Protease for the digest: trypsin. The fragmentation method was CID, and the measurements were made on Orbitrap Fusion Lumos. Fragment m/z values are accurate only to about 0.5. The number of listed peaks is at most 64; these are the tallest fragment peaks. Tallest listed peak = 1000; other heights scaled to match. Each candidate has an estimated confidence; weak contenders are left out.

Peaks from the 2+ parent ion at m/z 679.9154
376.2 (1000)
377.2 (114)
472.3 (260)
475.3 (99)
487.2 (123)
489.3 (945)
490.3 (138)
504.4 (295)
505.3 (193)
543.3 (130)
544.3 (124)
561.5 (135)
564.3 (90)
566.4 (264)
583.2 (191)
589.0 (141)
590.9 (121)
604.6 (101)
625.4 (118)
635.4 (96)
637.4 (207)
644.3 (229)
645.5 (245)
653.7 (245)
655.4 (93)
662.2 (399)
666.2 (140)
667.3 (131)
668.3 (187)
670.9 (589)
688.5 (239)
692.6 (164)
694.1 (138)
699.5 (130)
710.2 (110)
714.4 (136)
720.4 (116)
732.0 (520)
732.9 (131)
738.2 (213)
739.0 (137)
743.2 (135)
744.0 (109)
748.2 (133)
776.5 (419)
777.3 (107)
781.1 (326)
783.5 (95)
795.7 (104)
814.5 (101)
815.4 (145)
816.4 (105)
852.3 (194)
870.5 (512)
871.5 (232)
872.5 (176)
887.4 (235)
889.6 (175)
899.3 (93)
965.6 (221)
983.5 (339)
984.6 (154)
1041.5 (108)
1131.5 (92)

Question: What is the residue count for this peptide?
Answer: Residues: 9.

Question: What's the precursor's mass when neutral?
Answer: Mass (neutral) 1357.816 Da, computed as (m/z − 1.00728) × 2.

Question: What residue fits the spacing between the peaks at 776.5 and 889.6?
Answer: Delta = 113.1; match: leucine or isoleucine (L/I) (residue mass 113.1).

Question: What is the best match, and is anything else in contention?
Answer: VQEIITWLK[TMT6plex], secure

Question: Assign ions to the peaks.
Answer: y1 376.2, y1 M+1 377.2, y2-NH3 472.3, y2 489.3, y2 M+1 490.3, y7^2 or b5-NH3 566.4, b5 583.2, precursor-H2O^2 670.9, y4 776.5, y4 M+1 777.3, b7 870.5, y5 889.6, b8-H2O 965.6, b8 983.5